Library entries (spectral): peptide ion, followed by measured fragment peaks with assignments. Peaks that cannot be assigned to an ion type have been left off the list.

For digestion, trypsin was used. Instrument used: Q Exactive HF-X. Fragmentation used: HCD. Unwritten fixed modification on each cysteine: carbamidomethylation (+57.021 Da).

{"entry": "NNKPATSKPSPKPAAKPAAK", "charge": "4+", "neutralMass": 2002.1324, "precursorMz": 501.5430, "moz": [129.104,130.088,141.104,147.115,169.100,216.138,226.158,368.235,377.240,386.245,388.242,473.037,473.287,485.279,489.816,497.290,497.540,497.788,533.332,549.666,572.853,581.859,585.380,592.367,656.418,739.949,753.472], "I": [100,5,6,8,10,9,19,8,45,18,15,13,14,13,12,12,22,15,6,39,11,42,8,9,10,5,38], "ann": ["y1-H2O+","y1-NH3+","int. PA-CO","y1+","int. PA","int. SK","int. KP","y4-H2O+","y8++","y4+","y12+++","y19++++","y19++++ isotope","int. PATSK","y10++","parent-NH3++++","parent-NH3++++ isotope","parent-NH3++++ 2nd isotope","y11++","y17+++","y12-H2O++","y12++","y6+","y18+++","y7+","y15++","y8+"]}
Reliability: 0.90

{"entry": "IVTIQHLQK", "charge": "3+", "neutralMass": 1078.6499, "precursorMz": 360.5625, "moz": [110.073,130.088,147.115,185.168,434.264,525.324,636.357,653.381], "I": [25,50,84,100,36,40,35,48], "ann": ["imm(H)","y1-NH3+","y1+","a2+","y7++","y4+","y5-NH3+","y5+"]}
Reliability: 0.98

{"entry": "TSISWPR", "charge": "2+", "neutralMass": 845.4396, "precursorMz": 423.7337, "moz": [161.094,175.122,189.090,255.149,272.176,284.164,458.258,545.291,658.376,745.410], "I": [38,27,29,18,20,10,18,100,58,19], "ann": ["a2+","y1+","b2+","y2-NH3+","y2+","b3-H2O+","y3+","y4+","y5+","y6+"]}
Reliability: 0.99

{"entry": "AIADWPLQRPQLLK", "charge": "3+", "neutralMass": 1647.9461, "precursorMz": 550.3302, "moz": [129.104,130.088,147.115,157.136,159.094,185.131,260.201,373.154,546.856,598.402,631.383,639.897,697.411,732.930,754.505,882.569,995.656,1092.708], "I": [10,8,15,100,40,32,9,4,42,4,9,37,10,33,4,4,5,20], "ann": ["y1-H2O+","y1-NH3+","y1+","a2+","imm(W)","b2+","y2+","int. ADW","y9++","y5+","y10-NH3++","y10++","y11++","y12++","y6+","y7+","y8+","y9+"]}
Reliability: 0.99